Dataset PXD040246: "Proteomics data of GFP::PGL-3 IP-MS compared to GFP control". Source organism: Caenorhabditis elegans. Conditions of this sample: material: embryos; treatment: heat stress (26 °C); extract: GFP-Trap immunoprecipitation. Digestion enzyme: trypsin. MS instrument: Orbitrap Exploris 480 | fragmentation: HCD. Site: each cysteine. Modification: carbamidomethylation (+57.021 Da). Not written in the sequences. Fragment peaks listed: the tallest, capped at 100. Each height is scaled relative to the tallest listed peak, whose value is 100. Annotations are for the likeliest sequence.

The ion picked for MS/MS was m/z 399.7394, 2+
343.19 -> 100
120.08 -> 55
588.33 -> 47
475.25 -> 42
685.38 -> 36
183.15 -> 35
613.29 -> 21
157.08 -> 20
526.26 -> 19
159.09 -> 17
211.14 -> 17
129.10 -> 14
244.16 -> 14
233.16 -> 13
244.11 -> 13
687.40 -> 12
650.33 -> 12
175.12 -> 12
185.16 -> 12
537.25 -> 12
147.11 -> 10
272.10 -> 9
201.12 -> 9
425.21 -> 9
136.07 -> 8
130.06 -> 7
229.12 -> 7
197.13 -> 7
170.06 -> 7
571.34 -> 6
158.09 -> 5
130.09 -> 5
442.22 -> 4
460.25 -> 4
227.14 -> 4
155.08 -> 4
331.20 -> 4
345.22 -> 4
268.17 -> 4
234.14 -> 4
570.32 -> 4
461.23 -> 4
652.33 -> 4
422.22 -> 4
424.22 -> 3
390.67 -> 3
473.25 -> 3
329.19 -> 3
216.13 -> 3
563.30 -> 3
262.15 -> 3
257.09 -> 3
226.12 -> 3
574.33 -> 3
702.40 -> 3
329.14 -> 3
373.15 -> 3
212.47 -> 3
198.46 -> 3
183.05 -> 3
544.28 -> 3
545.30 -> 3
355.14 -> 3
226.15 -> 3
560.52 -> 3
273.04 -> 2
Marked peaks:
147.11 y1
244.16 y2
331.20 y3
475.25 y5
588.33 y6
685.38 y7
343.19 y7++
211.14 b2
129.10 y1-H2O
130.09 y1-NH3
226.15 y2-H2O
227.14 y2-NH3
570.32 y6-H2O
183.15 a2
268.17 internal PIG
329.14 internal GSSP
Likeliest peptide: IPIGSSPK - near certain, 99%
Mods: none
Elemental formula: C36H63N9O11
Calculated mass: 797.4647 Da
Matched intensity: 47%
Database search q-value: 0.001
From protein: MARVEL domain-containing protein (CELE_R148.4, H2KZA9)
Protein's organism: Caenorhabditis elegans
Order not shown by the fragments: G4-S5